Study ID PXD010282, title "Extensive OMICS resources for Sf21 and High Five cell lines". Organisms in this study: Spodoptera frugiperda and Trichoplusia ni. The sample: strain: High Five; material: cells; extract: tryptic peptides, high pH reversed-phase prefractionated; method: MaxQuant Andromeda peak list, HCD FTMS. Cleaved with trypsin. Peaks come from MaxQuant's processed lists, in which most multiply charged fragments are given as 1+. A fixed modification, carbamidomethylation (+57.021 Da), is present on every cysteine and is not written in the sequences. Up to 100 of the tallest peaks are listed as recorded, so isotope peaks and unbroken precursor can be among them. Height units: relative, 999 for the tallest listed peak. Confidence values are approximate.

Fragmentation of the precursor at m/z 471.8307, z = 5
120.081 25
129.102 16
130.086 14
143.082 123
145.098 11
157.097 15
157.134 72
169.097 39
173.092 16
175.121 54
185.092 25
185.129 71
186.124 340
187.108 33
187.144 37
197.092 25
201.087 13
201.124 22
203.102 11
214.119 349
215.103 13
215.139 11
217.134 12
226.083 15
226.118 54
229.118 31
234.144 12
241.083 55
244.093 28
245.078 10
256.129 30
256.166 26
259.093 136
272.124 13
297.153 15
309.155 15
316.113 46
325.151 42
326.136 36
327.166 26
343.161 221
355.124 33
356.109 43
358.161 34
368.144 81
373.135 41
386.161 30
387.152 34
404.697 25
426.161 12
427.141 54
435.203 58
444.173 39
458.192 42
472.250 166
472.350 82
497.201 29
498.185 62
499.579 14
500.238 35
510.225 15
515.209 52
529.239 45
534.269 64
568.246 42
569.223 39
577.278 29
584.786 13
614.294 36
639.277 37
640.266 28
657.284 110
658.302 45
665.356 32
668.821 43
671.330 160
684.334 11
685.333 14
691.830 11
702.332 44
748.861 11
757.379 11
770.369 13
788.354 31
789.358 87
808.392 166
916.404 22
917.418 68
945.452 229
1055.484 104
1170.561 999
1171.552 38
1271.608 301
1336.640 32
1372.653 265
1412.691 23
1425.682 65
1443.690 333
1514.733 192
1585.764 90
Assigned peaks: y9 (1170.56) | AAA internal (214.12) | y12 (1443.69) | y10 (1271.61) | y11 (1372.65) | y7 (945.45) | EAAA internal (343.16) | y13 (1514.73) | y6 (808.39) | y5 (671.33) | AA internal (143.08) | b7 (657.28) | y14 (1585.76) | AL-CO internal (157.13) | AL internal (185.13) | y12-H2O (1425.68) | y4 (534.27) | b5-NH3 (498.19) | y3 (435.20) | y1 (175.12) | PQ internal (226.12) | b5 (515.21) | DEA internal (316.11) | b3-NH3 (356.11) | b3 (373.14) | b4 (444.17) | b6-NH3 (569.22) | b7-H2O (639.28) | PQHH internal (500.24) | DEAA internal (387.15) | b3-H2O (355.12) | b5-H2O (497.20) | b2 (244.09) | AAL internal (256.17) | y5-H2O^2 (327.17) | TT-H2O internal (185.09) | y6^2 (404.70) | AT internal (173.09) | b2-H2O (226.08) | b8 (770.37) | EAA internal (272.12) | EA internal (201.09) | b4-H2O (426.16) | y13-H2O^2 (748.86) | TT internal (203.10) | AT-CO internal (145.10) | DE internal (245.08)
ID: QDEAAAALAAATTPQHHHVMER (99%)
Mods: none
Chemical formula: C98H155N33O33S
Calculated mass: 2354.1186 Da
Error: -0.6 ppm
Share of listed intensity explained: 67%
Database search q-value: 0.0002
From protein: Moesin/ezrin/radixin homolog 1 (LOC113501302, A0A7E5WBV4)
Protein's organism: Trichoplusia ni